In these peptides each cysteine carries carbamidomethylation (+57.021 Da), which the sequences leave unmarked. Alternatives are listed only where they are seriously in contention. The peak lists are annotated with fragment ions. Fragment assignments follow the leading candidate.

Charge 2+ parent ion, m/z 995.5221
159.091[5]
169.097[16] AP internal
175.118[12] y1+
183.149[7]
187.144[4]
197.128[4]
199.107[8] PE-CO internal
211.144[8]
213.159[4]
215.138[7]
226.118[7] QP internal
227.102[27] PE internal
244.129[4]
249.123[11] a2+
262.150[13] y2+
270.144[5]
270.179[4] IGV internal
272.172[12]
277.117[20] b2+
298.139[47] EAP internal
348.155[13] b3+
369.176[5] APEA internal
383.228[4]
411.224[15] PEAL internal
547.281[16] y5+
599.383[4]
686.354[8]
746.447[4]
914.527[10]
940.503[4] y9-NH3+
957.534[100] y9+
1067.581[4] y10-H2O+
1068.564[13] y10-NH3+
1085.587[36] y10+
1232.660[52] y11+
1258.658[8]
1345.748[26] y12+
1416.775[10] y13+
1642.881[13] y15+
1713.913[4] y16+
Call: FEAPEALFQPSLIGVESR, high
Modifications: none
Protein match: Actin-related protein 2 (PANT1444_LOCUS11804, A0A7S0ES19)
Residues: 255-272
Organism: Phaeocystis antarctica
Precursor neutral mass: 1989.030 Da

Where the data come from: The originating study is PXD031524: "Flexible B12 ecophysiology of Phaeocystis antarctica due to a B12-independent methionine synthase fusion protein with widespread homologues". Sample organism: Phaeocystis antarctica. The proteins were cleaved with trypsin. The data come from Q Exactive.